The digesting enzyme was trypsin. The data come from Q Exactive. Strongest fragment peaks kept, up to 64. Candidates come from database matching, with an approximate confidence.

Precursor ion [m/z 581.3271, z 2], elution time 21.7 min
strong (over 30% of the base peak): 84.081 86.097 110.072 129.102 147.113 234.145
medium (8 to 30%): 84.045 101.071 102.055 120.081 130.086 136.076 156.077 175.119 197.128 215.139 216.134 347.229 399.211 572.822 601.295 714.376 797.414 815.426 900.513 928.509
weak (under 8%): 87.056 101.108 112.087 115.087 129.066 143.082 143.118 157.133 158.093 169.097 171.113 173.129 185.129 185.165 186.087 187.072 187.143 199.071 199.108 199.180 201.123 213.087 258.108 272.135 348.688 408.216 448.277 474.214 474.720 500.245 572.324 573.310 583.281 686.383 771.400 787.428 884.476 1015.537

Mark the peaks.
84.05: imm E-H2O | 84.08: imm K-NH3 | 86.10: imm L/I | 101.11: imm K | 102.06: imm E | 112.09: imm R-NH3 | 129.10: y1-H2O+ | 130.09: y1-NH3+ | 147.11: y1+ | 173.13: int(VT-CO) | 187.14: int(TL-CO) | 197.13: int(TL-H2O) | 201.12: int(VT) | 215.14: int(TL) | 216.13: y2-H2O+ | 234.15: y2+ | 272.14: b2+ | 347.23: y3+ | 348.69: b6-H2O++ | 399.21: b7-H2O++ | 408.22: b7++ | 448.28: y4+ | 500.25: b4+ | 572.32: p-H2O++ | 583.28: b5-H2O+ | 601.30: b5+ | 686.38: a6+ | 714.38: b6+ | 787.43: a7+ | 797.41: b7-H2O+ | 815.43: b7+ | 900.51: a8+ | 928.51: b8+ | 1015.54: b9+

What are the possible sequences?
  RDEVTLTLSK (0.99)